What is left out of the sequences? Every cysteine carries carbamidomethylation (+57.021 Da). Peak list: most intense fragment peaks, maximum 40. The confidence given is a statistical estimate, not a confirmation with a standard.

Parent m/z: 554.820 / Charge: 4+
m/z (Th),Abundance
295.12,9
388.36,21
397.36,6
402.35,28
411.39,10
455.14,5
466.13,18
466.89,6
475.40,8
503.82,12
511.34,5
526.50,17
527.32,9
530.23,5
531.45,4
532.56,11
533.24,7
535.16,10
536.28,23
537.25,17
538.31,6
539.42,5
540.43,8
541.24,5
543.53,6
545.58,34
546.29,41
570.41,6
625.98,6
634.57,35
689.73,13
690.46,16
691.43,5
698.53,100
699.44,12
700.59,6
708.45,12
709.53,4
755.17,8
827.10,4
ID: LHTVLGSIQQNIHSPALLFK
Probability correct: 0.90
Molecular formula: C102H166N28O27; Intensity explained: 50%; Measured neutral mass: 2215.251 Da; Termini: one end was not made by the enzyme
Labelled peaks:
388.36 y7^2
411.39 b8^2
475.40 b9^2
503.82 y13^3
546.29 b5-18
570.41 y10^2
634.57 y11^2
690.46 b7-18
691.43 b7-18 isotope
698.53 y12^2
708.45 b7
709.53 b7 isotope
755.17 y13^2
827.10 y15^2

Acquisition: Sample details: run type: standard; material: synthetic tryptic peptide pool. Instrument: Orbitrap Fusion ETD; fragmentation: CID. Fragments were measured at unit resolution, so match them within 0.5 m/z. Sample: chemically synthesised peptides.